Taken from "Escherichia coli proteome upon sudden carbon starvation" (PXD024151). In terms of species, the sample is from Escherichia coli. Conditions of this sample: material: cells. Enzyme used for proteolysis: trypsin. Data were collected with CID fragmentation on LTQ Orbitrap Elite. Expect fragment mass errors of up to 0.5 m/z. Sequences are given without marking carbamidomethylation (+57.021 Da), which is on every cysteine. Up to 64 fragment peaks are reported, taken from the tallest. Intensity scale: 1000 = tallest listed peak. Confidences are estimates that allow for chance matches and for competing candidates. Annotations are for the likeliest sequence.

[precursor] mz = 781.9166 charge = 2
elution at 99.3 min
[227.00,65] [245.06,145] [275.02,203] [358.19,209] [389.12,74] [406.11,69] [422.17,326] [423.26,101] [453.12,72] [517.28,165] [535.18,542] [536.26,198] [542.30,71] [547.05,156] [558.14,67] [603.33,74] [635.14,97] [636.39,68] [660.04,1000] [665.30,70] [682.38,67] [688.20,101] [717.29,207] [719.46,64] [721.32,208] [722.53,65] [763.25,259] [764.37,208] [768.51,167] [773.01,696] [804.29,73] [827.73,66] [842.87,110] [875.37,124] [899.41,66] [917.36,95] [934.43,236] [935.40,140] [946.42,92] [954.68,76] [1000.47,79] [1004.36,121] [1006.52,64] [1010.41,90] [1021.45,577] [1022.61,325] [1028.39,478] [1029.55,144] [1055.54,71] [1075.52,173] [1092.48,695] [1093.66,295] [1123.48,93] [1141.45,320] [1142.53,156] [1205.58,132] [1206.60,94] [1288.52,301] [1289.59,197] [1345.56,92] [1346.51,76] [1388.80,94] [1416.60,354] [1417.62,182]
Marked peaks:
mz,ion
275.02,y3 +GAK
422.17,y4 +F
535.18,y5 +L
721.32,y7 +GE
934.43,y9 +GR
1021.45,y10 +S
1092.48,y11 +A
1205.58,y12 +L
603.33,y12^2
660.04,y13^2 +L
717.29,y14^2 +D
245.06,b2 +ED
358.19,b3 +L
542.30,b5 +LA
899.41,b9
1028.39,b10 +E
1141.45,b11 +L
1288.52,b12 +F
1345.56,b13 +G
1416.60,b14 +A
517.28,y5-H2O
917.36,y9-NH3
1004.36,y10-NH3
1075.52,y11-NH3
227.00,b2-H2O
453.12,b4-H2O
1010.41,b10-H2O
1123.48,b11-H2O
1000.47,a10
773.01,precursor-H2O^2
423.26,y4 13C
536.26,y5 13C
935.40,y9 13C
1022.61,y10 13C
1029.55,b10 13C
1093.66,y11 13C
1142.53,b11 13C
1206.60,y12 13C
1289.59,b12 13C
1346.51,b13 13C
1417.62,b14 13C
Putative IDs:
1. EDLLASGRGELFGAK	secure
Mods: none
Elemental formula: C68H111N19O23
Precursor error: +5.5 ppm
Backbone bonds with an ion: 13 of 14
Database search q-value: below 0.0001
Protein's organism: Escherichia coli
Order not shown by the fragments: G7-R8